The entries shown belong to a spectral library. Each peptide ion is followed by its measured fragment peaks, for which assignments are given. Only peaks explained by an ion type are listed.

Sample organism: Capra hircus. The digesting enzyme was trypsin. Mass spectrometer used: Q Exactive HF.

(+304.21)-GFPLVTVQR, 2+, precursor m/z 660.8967
* 175.12   941 y1
* 286.15   311 y2-NH3
* 310.21   264 internal-PLV
* 362.23   999 b1
* 481.31   548 a2
* 503.29   295 y4
* 509.30   708 b2
* 719.43   404 b4
* 812.50   983 y7
* 959.56   292 y8
Probability correct: 0.99

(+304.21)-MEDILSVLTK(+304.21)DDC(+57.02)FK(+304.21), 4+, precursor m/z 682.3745
* 187.11   42 internal-SV
* 305.21   104 whole tag
* 436.25   209 b1
* 451.31   188 y1
* 565.29   84 b2
* 598.38   77 y2
* 680.32   999 b3
* 758.41   58 y3
* 761.41   98 y7 2+
* 764.40   52 y14 3+
* 793.40   410 b4
* 873.44   42 y4
* 906.49   87 b5
* 911.00   44 y10 2+
* 975.51   163 b6-H2O
* 988.48   61 y5
* 993.52   56 b6
* 1074.59   42 b7-H2O
Probability correct: 0.99

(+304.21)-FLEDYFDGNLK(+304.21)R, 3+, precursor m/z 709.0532
* 136.08   705 Y immonium
* 175.12   677 y1
* 305.21   279 whole tag
* 358.16   173 internal-LED
* 424.28   292 a1
* 446.29   999 y5 2+
* 452.28   994 b1
* 565.36   284 b2
* 658.86   298 y8 2+
* 694.40   186 b3
* 809.43   687 b4
* 891.56   643 y5
* 972.50   189 b5
* 1006.59   299 y6
* 1153.66   252 y7
* 1234.59   121 b7
* 1316.72   214 y8
* 1560.80   128 y10
Probability correct: 0.99

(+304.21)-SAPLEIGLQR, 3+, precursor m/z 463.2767
* 101.07   173 Q immonium
* 102.06   372 E immonium
* 112.09   139 R-NH3 immonium
* 143.12   175 internal-IG-CO
* 158.09   200 y1-NH3
* 171.11   135 internal-IG
* 175.12   664 y1
* 183.15   434 internal-PL-CO
* 211.14   148 internal-PL
* 286.15   347 y2-NH3
* 305.21   216 whole tag
* 392.24   932 b1
* 416.26   148 y3
* 435.28   358 a2
* 445.27   487 b2-H2O
* 456.26   183 y4-NH3
* 473.28   999 y4
* 586.36   551 y5
* 673.42   273 b4
* 715.41   571 y6
* 828.50   241 y7
Probability correct: 0.99

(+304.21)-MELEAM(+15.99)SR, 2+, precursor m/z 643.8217
* 112.09   130 R-NH3 immonium
* 158.09   239 y1-NH3
* 175.12   591 y1
* 245.12   279 y2-NH3
* 262.15   384 y2
* 436.25   436 b1
* 565.29   581 b2
* 611.82   999 precursor-CH4SO 2+
* 658.35   602 y6-CH4SO
* 678.38   348 b3
* 787.39   477 y7-CH4SO
* 807.42   367 b4
* 878.45   221 b5
Probability correct: 0.99